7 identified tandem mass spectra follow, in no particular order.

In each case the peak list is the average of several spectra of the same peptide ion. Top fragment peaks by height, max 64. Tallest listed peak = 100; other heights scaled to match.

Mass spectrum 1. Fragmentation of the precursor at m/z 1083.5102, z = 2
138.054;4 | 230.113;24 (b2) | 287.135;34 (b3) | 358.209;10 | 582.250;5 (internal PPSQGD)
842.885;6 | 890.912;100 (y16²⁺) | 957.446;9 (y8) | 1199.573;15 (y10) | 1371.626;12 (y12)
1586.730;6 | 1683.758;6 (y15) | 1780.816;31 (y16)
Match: TQGVPPSQGDLEYQMSTTAR 90%
Modified residues: none

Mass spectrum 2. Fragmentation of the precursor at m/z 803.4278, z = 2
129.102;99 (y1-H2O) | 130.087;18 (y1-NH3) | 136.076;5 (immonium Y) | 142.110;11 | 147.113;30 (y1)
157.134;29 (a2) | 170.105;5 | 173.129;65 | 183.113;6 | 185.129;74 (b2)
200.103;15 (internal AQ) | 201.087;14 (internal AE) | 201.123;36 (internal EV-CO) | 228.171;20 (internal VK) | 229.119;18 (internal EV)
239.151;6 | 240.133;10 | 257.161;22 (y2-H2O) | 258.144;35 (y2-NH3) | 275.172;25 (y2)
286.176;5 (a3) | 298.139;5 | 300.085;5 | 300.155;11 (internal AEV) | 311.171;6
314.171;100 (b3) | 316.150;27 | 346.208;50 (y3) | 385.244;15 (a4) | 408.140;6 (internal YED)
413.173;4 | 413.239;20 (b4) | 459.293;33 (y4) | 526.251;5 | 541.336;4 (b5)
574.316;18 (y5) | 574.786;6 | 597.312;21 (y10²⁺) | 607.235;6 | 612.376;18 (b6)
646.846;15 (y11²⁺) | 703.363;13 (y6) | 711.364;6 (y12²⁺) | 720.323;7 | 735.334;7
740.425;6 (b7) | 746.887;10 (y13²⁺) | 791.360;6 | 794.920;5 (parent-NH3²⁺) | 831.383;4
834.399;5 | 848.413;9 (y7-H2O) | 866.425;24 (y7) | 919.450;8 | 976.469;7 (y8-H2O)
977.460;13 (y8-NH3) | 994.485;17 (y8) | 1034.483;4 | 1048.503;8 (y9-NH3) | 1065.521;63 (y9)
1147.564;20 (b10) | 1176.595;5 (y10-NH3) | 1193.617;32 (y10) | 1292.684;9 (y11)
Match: IAEVKAQYEDIAQK 99%
Modified residues: none

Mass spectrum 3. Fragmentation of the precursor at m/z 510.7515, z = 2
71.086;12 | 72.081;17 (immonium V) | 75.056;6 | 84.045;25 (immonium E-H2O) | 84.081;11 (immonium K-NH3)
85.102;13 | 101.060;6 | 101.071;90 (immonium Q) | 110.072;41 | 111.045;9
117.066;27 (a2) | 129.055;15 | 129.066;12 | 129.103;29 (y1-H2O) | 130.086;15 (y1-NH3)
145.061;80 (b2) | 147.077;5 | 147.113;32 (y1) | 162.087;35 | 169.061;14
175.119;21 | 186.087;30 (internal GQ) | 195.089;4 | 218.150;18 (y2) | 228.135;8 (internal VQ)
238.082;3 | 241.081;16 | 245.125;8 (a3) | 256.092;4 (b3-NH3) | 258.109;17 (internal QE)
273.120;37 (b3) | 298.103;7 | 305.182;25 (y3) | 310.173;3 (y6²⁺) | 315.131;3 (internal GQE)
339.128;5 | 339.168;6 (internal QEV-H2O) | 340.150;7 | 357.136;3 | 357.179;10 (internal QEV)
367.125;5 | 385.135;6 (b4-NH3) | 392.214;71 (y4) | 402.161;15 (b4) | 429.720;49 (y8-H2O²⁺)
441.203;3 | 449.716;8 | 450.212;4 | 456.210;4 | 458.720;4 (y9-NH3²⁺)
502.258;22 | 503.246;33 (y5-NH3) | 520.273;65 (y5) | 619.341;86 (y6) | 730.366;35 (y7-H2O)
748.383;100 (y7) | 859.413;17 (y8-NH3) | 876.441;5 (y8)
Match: SGQEVQSSAK 99%
Modified residues: none

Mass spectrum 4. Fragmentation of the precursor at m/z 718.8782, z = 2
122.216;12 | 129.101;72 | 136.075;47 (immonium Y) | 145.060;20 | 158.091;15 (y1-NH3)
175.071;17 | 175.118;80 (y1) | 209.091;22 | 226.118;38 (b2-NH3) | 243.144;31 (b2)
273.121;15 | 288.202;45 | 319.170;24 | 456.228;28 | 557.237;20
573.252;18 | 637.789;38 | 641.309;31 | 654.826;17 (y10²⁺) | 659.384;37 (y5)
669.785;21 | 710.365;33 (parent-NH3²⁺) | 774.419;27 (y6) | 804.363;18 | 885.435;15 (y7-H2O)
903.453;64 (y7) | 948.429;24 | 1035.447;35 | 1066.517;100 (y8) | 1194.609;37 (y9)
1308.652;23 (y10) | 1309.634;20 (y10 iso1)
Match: KNKYEDEINKR 99%
Modified residues: none

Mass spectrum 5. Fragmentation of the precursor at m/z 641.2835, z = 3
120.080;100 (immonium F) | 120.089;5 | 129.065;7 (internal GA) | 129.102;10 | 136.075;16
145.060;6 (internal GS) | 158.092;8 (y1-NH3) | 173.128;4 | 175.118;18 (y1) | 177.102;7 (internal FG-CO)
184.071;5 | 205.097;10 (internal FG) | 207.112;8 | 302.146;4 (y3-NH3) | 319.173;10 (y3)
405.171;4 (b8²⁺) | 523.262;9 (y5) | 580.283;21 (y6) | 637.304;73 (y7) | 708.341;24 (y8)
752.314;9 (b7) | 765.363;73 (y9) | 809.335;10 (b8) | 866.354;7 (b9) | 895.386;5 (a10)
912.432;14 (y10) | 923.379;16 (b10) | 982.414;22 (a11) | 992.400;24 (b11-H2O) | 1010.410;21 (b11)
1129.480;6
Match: RFSSC(cam)GGGGGSFGAGGGFGSR 99%
Modified residues: carbamidomethylation on C5

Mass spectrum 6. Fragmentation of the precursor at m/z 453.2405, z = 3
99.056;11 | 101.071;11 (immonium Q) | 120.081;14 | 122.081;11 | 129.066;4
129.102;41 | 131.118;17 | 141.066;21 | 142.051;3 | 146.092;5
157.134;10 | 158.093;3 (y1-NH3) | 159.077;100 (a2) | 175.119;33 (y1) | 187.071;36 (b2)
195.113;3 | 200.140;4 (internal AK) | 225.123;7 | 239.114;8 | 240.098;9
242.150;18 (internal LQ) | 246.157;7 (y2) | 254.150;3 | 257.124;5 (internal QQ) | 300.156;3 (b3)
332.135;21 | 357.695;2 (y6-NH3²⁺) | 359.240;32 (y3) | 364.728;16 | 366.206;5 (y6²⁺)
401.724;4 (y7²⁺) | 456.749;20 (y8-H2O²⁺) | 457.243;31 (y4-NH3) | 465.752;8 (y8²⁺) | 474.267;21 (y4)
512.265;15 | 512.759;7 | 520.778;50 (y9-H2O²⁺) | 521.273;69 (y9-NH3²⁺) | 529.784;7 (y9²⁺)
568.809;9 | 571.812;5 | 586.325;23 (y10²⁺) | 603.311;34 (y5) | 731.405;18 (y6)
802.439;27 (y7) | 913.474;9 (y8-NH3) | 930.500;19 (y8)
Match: DALQQAKEDLAR 99%
Modified residues: none

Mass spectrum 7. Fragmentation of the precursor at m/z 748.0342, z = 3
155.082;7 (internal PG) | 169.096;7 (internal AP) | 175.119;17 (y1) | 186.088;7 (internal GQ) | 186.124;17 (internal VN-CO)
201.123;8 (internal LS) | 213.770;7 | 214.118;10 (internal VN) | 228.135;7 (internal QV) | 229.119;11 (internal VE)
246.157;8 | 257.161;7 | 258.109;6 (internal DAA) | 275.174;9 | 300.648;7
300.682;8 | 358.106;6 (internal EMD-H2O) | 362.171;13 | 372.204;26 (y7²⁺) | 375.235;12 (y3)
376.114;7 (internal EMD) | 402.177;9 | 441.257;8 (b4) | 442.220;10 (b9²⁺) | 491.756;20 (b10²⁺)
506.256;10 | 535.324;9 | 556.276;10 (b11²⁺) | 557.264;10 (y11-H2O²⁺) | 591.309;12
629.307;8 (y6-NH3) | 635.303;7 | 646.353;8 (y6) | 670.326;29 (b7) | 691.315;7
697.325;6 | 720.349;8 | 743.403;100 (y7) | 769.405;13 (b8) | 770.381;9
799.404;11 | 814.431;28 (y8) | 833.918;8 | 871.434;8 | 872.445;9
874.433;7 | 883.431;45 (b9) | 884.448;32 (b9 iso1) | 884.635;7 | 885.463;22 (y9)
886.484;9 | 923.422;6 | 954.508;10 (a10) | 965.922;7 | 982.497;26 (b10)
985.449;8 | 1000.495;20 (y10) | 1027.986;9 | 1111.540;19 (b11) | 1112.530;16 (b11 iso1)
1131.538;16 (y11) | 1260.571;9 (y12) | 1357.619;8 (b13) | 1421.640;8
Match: RGQVGGDVNVEMDAAPGVDLSR 99%
Modified residues: none

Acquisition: The specimen is from Homo sapiens. Fragmentation technique: HCD.